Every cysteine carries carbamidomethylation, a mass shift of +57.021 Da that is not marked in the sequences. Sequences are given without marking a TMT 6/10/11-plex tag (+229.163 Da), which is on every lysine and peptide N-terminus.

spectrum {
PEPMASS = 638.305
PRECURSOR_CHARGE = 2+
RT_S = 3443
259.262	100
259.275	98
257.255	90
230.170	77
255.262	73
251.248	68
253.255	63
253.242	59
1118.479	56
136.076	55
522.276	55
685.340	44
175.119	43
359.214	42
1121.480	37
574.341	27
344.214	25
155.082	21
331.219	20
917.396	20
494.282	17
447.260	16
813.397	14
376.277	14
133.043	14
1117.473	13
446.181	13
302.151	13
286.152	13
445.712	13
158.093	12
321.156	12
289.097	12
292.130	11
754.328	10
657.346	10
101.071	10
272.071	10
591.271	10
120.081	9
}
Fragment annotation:
mz,ion
175.119,y1
591.271,y4
754.328,y5
917.396,y6
359.214,b1
522.276,b2
685.340,b3
813.397,b4
158.093,y1-NH3
286.152,y2-NH3
446.181,y3-NH3
331.219,a1
494.282,a2
657.346,a3
101.071,Imm-Q
133.043,Imm-C(cam)
136.076,Imm-Y
230.170,whole tag
Assignment: EYYQCQR
Conf.: confident, 99%
Competing matches: nothing close
Mods: only the fixed ones
Molecular formula: C52[13C]4H83N14[15N]O17S
Matched intensity: 36%
Bonds covered: 5 of 6
From protein: Keratan sulfate 6-sulfotransferase 1 (MGAL_10B007042, A0A8B6HEU9)
Protein positions: 182-188

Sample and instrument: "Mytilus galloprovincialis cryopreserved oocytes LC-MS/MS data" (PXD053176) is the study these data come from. The specimen is from Mytilus galloprovincialis. Sample conditions: material: oocytes; multiplexed conditions: seawater control, DMSO 1.5 M, ethylene glycol 1.5 M, each cryoprotectant with flash freezing or monitored slow freezing; fraction: 2. Digest: trypsin. Instrument = LTQ Orbitrap Elite.